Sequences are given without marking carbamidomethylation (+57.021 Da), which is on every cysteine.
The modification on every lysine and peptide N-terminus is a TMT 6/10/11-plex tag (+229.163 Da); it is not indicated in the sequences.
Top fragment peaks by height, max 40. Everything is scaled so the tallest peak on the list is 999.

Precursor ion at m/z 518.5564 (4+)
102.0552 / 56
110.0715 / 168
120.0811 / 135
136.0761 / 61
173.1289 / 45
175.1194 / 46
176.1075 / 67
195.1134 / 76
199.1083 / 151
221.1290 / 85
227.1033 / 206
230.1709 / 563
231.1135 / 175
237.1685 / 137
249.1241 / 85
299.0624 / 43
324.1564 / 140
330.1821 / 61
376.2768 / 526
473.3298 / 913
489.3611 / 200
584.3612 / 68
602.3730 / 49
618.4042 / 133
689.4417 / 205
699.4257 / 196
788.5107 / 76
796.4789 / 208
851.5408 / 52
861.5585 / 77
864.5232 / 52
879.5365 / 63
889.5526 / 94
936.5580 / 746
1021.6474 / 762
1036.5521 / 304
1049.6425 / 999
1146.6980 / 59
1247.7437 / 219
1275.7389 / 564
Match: EKYGIPEPPEPK
Est. probability: 99%
Mods: only the fixed ones; Chemical formula: C88[13C]12H158N17[15N]3O26; Error: -0.2 ppm; Explained intensity: 77%; Cleavages seen: 9 of 11; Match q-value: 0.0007; Precursor neutral mass: 2070.196 Da
Fragment assignments:
E immonium: 102.0552
Y immonium: 136.0761
PP internal: 195.1134
PE-CO internal: 199.1083
PE internal: 227.1033
intact tag: 230.1709
y2^2: 237.1685
PEP internal: 324.1564
y1: 376.2768
y2: 473.3298
y3-H2O: 584.3612
y3: 602.3730
y4: 699.4257
y5: 796.4789
a3: 851.5408
b3: 879.5365
b4: 936.5580
a5: 1021.6474
b5: 1049.6425
b6: 1146.6980
a7: 1247.7437
b7: 1275.7389

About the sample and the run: The sample was obtained from Homo sapiens. Recorded for this sample: strain: iPSC line with NKX2-1 GFP and SFTPC tdTomato reporters; material: iPSC-derived alveolar epithelial type 2 cells; genotype: doxycycline-inducible KRAS G12D in AAVS1; extract: whole proteome; tmt mix: doxycycline vs vehicle. Enzymatic digestion was performed using trypsin. Mass spectrometer used: Q Exactive HF-X. These are deconvoluted peaks, so an ion of higher charge, the precursor included, can appear at its 1+ m/z.